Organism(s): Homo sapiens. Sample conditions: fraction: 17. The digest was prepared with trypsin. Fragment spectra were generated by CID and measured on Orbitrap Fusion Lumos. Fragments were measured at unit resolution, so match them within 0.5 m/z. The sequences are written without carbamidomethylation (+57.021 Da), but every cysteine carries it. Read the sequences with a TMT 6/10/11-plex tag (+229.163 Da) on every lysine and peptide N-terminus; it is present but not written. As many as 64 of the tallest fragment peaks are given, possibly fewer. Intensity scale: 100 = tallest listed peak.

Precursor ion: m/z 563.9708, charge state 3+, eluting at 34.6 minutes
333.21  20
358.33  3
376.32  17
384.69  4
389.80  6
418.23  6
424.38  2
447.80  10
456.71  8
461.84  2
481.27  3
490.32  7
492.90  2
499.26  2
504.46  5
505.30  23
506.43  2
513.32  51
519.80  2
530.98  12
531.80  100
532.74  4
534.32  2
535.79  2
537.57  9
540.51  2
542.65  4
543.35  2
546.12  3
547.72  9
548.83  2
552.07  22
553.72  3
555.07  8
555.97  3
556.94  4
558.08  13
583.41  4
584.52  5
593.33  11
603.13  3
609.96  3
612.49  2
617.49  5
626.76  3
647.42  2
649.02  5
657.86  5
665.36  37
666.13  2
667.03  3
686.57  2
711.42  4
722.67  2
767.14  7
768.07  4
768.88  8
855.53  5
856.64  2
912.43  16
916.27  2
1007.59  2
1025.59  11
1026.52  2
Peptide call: QPQQGSGLCEK
Reliability: 0.99
Modifications: only the fixed ones
Share of listed intensity explained: 48%
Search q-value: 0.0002
Protein: Protein phosphatase Slingshot homolog 1 (SSH1, Q8WYL5)
Organism: Homo sapiens
Peaks accounted for:
376.32  y1
505.30  y2
665.36  y3
333.21  y3^2
418.23  y5^2
490.32  y7^2
667.03  y10^2
583.41  b3
711.42  b4
384.69  b5^2
855.53  b6
912.43  b7
456.71  b7^2
1025.59  b8
513.32  b8^2
593.33  b9^2
647.42  y3-18
447.80  b7-18^2
558.08  precursor-18^3
506.43  y2 13C
856.64  b6 13C
1026.52  b8 13C